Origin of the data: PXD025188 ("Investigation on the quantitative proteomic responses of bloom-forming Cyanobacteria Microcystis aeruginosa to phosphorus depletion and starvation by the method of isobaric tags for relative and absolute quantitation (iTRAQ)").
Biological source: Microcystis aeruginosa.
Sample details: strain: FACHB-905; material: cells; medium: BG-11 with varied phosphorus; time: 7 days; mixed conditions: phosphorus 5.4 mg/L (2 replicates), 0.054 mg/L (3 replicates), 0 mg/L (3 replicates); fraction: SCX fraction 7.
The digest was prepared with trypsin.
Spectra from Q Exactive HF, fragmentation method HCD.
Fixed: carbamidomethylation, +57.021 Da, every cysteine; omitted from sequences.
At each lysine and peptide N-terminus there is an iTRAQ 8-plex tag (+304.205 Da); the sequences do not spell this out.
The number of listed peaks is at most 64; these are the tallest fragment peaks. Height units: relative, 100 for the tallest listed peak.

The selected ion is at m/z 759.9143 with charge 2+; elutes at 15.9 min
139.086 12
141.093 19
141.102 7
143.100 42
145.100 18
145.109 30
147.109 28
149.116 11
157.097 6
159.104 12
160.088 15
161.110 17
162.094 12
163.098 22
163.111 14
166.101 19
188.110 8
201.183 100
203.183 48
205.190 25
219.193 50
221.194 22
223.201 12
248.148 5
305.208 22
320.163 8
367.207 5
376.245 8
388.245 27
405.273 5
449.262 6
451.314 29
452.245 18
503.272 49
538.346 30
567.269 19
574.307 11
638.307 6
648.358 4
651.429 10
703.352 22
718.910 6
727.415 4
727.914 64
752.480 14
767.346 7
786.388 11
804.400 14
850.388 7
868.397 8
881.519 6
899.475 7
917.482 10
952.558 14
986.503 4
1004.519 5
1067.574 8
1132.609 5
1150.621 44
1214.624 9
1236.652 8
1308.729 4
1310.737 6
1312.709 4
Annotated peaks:
  305.208 intact tag
  451.314 y1
  452.245 b1
  503.272 b2-CH4SO
  538.346 y2
  567.269 b2
  574.307 b3-CH4SO
  638.307 b3
  651.429 y3
  703.352 b4-CH4SO
  727.914 parent-CH4SO^2
  752.480 y4
  767.346 b4
  804.400 b5-CH4SO
  850.388 b5-H2O
  868.397 b5
  881.519 y5
  917.482 b6-CH4SO
  952.558 y6
  1004.519 b7-CH4SO
  1067.574 y7
Best candidate: M[Oxidation]DAETISK
ID confidence: 99%
Chemical formula: C50[13C]14H111N15[15N]2O22S
Bond coverage: 7 of 7
Protein match: Alpha-1,4 glucan phosphorylase (MAE_20180, B0JXL3)
Location: 280-287
Species: Microcystis aeruginosa
Measured neutral mass: 1517.814 Da
Order not shown by the fragments: none